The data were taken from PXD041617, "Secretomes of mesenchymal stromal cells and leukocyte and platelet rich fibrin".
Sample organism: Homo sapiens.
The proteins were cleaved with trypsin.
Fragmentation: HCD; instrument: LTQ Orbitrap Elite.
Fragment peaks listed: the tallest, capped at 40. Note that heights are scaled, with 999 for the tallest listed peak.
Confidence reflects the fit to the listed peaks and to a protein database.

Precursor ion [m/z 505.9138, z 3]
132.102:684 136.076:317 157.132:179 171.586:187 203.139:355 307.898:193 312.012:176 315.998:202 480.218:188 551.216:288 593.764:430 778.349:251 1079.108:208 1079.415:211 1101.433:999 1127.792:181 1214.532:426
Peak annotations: y1 (132.10), imm(Y) (136.08), y2 (203.14), b8 2+ (551.22), b8 (1101.43), b9 (1214.53)
Proposed sequence: YC[Carbamidomethyl]QNRYTDLVAI (good, 85%); none of these (speculative, 15%)
Modified residues: carbamidomethylation on C2; Chemical formula: C66H102N18O21S; Calculated monoisotopic mass: 1514.7188 Da; Mass error: +0.5 ppm; Explained intensity: 56%; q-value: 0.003; Neutral mass: 1514.720 Da